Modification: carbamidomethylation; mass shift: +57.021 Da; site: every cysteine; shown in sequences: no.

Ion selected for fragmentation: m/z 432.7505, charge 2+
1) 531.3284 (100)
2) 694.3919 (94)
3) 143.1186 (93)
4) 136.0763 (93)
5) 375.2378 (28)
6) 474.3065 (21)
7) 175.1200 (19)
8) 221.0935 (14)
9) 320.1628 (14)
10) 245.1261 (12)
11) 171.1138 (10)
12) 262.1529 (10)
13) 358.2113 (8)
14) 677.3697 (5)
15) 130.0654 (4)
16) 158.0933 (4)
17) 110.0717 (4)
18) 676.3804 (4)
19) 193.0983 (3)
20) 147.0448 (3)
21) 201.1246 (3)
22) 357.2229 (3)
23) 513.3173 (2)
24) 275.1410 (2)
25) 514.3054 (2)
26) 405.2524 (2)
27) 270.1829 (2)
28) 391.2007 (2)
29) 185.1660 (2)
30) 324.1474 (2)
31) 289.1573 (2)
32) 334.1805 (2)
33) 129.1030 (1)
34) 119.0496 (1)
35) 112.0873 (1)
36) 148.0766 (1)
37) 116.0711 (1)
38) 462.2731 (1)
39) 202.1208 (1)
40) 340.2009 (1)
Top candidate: GIYGVISR
Match confidence: 99%
Other possibilities: none
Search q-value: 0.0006 | Source protein: Complement C5 (C5, A0A6J2EZS2) | Precursor neutral mass: 863.486 Da | Order not fixed by the main ion series: G1-I2
Ion assignments:
1) 531.3284 (100) (y5)
2) 694.3919 (94) (y6)
3) 143.1186 (93) (a2)
4) 136.0763 (93) (imm(Y))
5) 375.2378 (28) (y3)
6) 474.3065 (21) (y4)
7) 175.1200 (19) (y1)
8) 221.0935 (14) (YG internal)
9) 320.1628 (14) (YGV internal)
10) 245.1261 (12) (y2-NH3)
11) 171.1138 (10) (b2)
12) 262.1529 (10) (y2)
13) 358.2113 (8) (y3-NH3)
14) 677.3697 (5) (y6-NH3)
15) 130.0654 (4) (unknown)
16) 158.0933 (4) (y1-NH3)
17) 110.0717 (4) (unknown)
18) 676.3804 (4) (y6-H2O)
19) 193.0983 (3) (YG-CO internal)
20) 147.0448 (3) (unknown)
21) 201.1246 (3) (IS internal)
22) 357.2229 (3) (y3-H2O)
23) 513.3173 (2) (y5-H2O)
24) 275.1410 (2) (unknown)
25) 514.3054 (2) (y5-NH3)
26) 405.2524 (2) (unknown)
27) 270.1829 (2) (GVI internal)
28) 391.2007 (2) (b4)
29) 185.1660 (2) (unknown)
30) 324.1474 (2) (unknown)
31) 289.1573 (2) (unknown)
32) 334.1805 (2) (b3)
33) 129.1030 (1) (unknown)
34) 119.0496 (1) (unknown)
35) 112.0873 (1) (imm(R-NH3))
36) 148.0766 (1) (unknown)
37) 116.0711 (1) (unknown)
38) 462.2731 (1) (unknown)
39) 202.1208 (1) (unknown)
40) 340.2009 (1) (unknown)

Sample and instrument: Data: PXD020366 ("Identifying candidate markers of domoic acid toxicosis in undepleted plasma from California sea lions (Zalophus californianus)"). The material is from Zalophus californianus. Sample conditions: material: plasma, undepleted. Enzyme used for proteolysis: trypsin. Instrument = Orbitrap Fusion Lumos.